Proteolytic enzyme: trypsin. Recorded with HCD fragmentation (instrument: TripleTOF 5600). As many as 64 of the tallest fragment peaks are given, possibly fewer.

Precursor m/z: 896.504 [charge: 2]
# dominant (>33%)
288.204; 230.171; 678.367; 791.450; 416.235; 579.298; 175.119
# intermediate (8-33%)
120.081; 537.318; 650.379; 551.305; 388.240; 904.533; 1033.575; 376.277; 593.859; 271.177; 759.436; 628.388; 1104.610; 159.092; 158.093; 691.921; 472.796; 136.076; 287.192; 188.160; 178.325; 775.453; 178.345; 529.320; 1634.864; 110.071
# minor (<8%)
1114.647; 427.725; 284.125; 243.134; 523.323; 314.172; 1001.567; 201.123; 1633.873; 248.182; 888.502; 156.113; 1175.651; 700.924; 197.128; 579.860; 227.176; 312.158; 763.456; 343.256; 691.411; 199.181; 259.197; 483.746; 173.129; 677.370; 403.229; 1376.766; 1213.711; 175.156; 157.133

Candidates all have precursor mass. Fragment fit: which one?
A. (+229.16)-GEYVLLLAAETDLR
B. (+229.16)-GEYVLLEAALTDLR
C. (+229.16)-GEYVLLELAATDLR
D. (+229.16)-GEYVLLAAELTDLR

B
Looking at matched b and y ions, we get 13 for A, 17 for B, 15 for C and 14 for D.

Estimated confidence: 99%
Peak assignments: y2+ at 288.204 | whole tag at 230.171 | b4+ at 678.367 | b5+ at 791.450 | b2+ at 416.235 | b3+ at 579.298 | y1+ at 175.119 | a3+ at 551.305 | a2+ at 388.240 | b6+ at 904.533 | b7+ at 1033.575 | y2-NH3+ at 271.177 | y7+ at 759.436 | b8+ at 1104.610 | y1-NH3+ at 158.093 | imm Y at 136.076 | b1+ at 287.192 | y10+ at 1114.647 | LE internal at 243.134 | LEA internal at 314.172 | y9+ at 1001.567 | b9+ at 1175.651 | LL internal at 227.176 | a5+ at 763.456 | LL-CO internal at 199.181 | a1+ at 259.197 | y3+ at 403.229 | y12+ at 1376.766 | y11+ at 1213.711